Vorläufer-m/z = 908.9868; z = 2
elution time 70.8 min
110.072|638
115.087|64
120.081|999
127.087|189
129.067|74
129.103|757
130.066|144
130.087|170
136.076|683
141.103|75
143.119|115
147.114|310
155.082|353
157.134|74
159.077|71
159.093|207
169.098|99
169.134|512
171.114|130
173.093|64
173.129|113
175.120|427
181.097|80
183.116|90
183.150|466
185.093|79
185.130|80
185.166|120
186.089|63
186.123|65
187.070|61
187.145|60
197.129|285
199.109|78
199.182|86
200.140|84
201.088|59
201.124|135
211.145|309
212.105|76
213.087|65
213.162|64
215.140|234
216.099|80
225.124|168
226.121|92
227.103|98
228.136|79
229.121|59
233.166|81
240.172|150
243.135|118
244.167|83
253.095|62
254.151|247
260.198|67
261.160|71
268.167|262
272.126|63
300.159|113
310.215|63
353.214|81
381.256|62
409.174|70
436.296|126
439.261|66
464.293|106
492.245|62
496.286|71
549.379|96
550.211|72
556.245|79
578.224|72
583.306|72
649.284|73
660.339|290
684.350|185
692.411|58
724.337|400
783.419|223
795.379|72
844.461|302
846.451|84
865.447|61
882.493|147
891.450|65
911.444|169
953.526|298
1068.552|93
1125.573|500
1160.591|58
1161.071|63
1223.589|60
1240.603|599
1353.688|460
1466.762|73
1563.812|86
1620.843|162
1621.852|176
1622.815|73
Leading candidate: PVGPILDGDAVVTFNFR [firm]
Explained intensity: 36%; Observed mass: 1815.959 Da
Fragment assignments:
  120.081 immonium F
  169.134 a2
  175.120 y1
  197.129 b2
  254.151 b3
  268.167 int(GPI)
  436.296 a5
  464.293 b5
  583.306 y4
  684.350 y5
  783.419 y6
  882.493 y7
  953.526 y8
  1068.552 y9
  1125.573 y10
  1240.603 y11
  1353.688 y12
  1466.762 y13
  1563.812 y14
  1620.843 y15
  1621.852 y15+i

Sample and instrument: The protease used was trypsin. MS/MS fragmentation: HCD.